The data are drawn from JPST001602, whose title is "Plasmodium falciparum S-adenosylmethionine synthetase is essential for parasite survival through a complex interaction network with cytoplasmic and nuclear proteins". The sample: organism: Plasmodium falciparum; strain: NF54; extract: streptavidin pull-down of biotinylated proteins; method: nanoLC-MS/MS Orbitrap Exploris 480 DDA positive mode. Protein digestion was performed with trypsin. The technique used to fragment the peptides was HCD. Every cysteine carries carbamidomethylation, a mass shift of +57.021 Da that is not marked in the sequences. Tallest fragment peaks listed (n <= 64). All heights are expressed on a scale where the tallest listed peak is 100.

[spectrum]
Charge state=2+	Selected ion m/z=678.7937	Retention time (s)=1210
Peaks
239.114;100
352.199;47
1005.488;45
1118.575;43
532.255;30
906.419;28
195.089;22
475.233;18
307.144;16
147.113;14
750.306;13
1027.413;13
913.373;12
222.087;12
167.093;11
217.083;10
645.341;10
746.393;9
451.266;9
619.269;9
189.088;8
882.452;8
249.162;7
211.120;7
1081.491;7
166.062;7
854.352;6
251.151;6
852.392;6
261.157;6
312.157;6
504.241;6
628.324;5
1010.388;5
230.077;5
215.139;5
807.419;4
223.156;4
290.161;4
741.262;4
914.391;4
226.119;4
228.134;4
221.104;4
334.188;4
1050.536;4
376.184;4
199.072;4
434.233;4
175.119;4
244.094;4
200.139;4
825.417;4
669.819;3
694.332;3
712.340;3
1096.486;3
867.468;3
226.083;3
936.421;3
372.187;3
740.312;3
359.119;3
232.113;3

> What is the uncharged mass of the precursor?
Mass (neutral) 1355.573 Da, computed as (m/z − 1.00728) × 2.

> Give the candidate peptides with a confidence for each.
  DTINYMDQNDK, 99%

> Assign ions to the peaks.
147.113 [y1]; 189.088 [a2]; 199.072 [b2-H2O]; 217.083 [b2]; 312.157 [b3-H2O]; 376.184 [y3]; 504.241 [y4]; 619.269 [y5]; 750.306 [y6]; 913.373 [y7]; 1010.388 [y8-NH3]; 1027.413 [y8]
Another precursor seems to contribute: THIVCTLGPACK/2 at m/z 678.84, with 239.114 [b2]; 307.144 [y2]; 352.199 [b3]; 451.266 [b4]; 475.233 [y4]; 532.255 [y5]; 645.341 [y6]; 712.340 [b6]; 746.393 [y7]; 882.452 [b8]; 906.419 [y8]; 1005.488 [y9]; 1050.536 [b10]; 1118.575 [y10]